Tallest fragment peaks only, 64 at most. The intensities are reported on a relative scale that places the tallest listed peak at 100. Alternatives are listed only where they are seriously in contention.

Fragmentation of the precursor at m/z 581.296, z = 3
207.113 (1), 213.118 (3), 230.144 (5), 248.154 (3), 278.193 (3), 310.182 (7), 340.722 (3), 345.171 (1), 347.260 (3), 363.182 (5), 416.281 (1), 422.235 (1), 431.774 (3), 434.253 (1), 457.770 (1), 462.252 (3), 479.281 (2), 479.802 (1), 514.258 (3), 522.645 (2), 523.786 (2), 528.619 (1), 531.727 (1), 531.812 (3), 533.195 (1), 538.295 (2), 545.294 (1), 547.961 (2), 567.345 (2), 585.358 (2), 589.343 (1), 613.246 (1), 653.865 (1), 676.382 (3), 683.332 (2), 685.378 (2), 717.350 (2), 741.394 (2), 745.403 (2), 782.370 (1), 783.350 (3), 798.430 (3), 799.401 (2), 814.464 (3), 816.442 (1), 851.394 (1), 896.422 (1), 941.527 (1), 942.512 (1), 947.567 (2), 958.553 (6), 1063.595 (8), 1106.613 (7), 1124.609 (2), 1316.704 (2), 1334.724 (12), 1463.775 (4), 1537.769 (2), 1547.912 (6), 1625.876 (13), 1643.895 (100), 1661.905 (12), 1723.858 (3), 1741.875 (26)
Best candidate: R[Label:13C(6)]LQNR[Label:13C(6)]IS[Phospho]EDVEER[Label:13C(6)]
Chance of being right: 90%
Modifications: a heavy SILAC label on R1, a heavy SILAC label on R5, phosphorylation on S7 and a heavy SILAC label on R13
Share of listed intensity explained: 23%
Bonds covered: 4 of 12
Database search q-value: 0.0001
Protein: Microfibrillar-associated protein 1 (MFAP1, P55081)
Species: Homo sapiens
Neutral mass: 1740.866 Da
Peak annotations:
310.182,y2
538.295,y4
782.370,y6
531.727,y8++
340.722,b5++
851.394,y7-H3PO4
741.394,y12-H3PO4++
942.512,b7-H2O
431.774,b7-H3PO4++
1106.613,b9-H3PO4
1334.724,b11-H3PO4
1463.775,b12-H3PO4
1741.875,precursor

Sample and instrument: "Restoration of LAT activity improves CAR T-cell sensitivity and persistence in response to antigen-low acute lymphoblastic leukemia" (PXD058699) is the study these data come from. Organism of origin: Homo sapiens. enzyme=trypsin. Instrument for these spectra: Q Exactive HF-X. Note that fragments of known charge are reported as if singly charged.